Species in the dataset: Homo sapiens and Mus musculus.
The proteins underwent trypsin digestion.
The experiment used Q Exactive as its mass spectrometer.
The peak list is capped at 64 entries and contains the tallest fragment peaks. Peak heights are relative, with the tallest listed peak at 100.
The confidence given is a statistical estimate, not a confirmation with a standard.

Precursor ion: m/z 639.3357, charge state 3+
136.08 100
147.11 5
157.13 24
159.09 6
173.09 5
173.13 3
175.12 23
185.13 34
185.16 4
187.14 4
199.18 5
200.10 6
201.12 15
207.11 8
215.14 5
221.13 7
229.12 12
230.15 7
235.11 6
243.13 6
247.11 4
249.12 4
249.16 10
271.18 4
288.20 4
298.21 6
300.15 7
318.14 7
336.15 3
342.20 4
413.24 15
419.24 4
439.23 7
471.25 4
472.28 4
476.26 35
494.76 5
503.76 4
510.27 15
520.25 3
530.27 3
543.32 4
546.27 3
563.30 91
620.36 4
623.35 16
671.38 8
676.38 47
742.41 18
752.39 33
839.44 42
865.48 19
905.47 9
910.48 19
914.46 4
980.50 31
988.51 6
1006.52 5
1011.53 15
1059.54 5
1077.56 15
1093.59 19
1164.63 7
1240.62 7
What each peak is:
136.08,immonium Y
173.09,internal-TA
173.13,internal-LS-CO
175.12,y(1)+
200.10,internal-AQ
201.12,internal-LS
207.11,internal-AY-CO
215.14,internal-LE-CO
230.15,b(2)+
235.11,internal-AY
243.13,internal-LE
271.18,y(2)-NH3+
288.20,y(2)+
318.14,internal-AYT-H2O
336.15,internal-AYT
419.24,y(3)+
472.28,b(4)+
476.26,y(4)+
494.76,b(9)-H2O++
503.76,b(9)++
530.27,b(10)-H2O++
543.32,b(5)+
546.27,y(5)-NH3+
563.30,y(5)+
671.38,b(6)+
676.38,y(6)+
742.41,b(7)+
839.44,y(7)+
905.47,b(8)+
910.48,y(8)+
988.51,b(9)-H2O+
1006.52,b(9)+
1011.53,y(9)+
1059.54,b(10)-H2O+
1077.56,b(10)+
1240.62,b(11)+
Rank 1: TKLEAQAYTAYLSGMLR
Assignment confidence: near certain, 99%
Modified residues: none
Formula: C85H138N22O26S
Calculated mass: 1914.9873 Da
Precursor mass error: -1.1 ppm
Share of listed intensity explained: 64%
Cleavages seen: 14 of 16
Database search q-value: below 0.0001
Neutral mass: 1914.985 Da
Residues whose order the peaks leave open: T1-K2, L3-E4